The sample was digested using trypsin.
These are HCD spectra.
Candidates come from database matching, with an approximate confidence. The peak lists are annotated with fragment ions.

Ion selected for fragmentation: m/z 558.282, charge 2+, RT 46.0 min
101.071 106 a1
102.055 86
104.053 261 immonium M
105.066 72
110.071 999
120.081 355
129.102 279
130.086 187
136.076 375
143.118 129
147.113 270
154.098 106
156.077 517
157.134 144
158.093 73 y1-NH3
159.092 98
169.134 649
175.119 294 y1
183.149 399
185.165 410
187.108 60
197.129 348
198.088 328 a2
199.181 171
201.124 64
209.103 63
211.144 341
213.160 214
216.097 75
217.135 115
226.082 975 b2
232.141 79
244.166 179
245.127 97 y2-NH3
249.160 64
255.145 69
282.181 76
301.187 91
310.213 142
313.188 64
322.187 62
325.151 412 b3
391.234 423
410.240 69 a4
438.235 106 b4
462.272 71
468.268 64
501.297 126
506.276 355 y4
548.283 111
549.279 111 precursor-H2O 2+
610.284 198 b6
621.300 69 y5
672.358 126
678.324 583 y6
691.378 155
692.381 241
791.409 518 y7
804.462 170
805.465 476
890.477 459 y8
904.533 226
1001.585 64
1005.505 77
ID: QD[Dehydrated]VLGDLMSR, probability 0.85
Monoisotopic mass: 1114.5441 Da | Intensity explained: 34% | Observed mass: 1114.549 Da | Order not fixed by the main ion series: Q1-D2, L7-S9